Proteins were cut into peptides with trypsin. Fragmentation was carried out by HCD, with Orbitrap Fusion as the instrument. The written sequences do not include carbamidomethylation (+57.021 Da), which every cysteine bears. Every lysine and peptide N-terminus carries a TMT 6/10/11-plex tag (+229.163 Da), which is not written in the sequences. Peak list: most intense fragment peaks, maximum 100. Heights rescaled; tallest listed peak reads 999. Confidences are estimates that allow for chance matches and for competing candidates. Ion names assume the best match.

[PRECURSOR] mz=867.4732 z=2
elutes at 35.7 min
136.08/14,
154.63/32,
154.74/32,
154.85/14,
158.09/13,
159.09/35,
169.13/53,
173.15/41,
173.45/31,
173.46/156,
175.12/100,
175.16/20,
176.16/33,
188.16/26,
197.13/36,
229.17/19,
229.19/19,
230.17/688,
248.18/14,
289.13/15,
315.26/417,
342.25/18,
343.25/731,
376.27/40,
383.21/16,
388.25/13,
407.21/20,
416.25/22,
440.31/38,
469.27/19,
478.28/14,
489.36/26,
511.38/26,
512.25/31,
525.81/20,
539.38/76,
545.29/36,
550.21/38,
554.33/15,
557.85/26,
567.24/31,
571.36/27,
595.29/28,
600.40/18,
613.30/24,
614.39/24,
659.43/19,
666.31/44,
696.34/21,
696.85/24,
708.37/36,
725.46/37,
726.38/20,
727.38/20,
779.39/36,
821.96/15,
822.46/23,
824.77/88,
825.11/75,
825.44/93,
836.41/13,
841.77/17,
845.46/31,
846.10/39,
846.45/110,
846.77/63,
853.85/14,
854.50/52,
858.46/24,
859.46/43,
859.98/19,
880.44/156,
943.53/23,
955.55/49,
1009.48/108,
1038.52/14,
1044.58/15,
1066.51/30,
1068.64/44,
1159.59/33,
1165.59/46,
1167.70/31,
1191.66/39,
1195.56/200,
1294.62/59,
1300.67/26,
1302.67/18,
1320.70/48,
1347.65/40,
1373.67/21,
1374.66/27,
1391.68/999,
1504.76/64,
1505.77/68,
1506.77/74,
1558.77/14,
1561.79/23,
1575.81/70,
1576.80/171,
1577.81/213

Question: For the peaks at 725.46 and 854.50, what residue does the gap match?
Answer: The spacing comes out at 129.04. That corresponds to glutamate (E), residue mass 129.04.

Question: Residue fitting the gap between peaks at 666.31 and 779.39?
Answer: Gap 113.08: leucine or isoleucine (L/I), residue mass 113.08.

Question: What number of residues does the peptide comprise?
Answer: Peptide length = 12 residues.

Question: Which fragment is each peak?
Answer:
158.09: y1-NH3
159.09: imm W
169.13: int PV-CO
175.12: y1
197.13: int PV
230.17: whole tag
289.13: y2-NH3
315.26: a1
343.25: b1
383.21: int PVW
407.21: y3
440.31: b2
511.38: a3
512.25: int PVWE
539.38: b3
550.21: y4-NH3
567.24: y4
613.30: int PVWET
666.31: y5
696.34: y11(2+)
696.85: y11(2+) 13C
725.46: b4
726.38: int PVWETI
779.39: y6
854.50: b5
858.46: parent-H2O(2+)
880.44: y7
955.55: b6
1009.48: y8
1068.64: b7
1167.70: b8
1195.56: y9
1294.62: y10
1373.67: y11-H2O
1374.66: y11-NH3
1391.68: y11

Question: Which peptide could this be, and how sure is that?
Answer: LPVWETIVCTMR
Probability correct: 0.90

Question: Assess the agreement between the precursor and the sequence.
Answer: Theoretical m/z = 867.4676, thus error = +6.4 ppm.

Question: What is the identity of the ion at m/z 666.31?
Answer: Peak at m/z 666.31, assigned y5: the last 5 residues (VCTMR), charge 1+.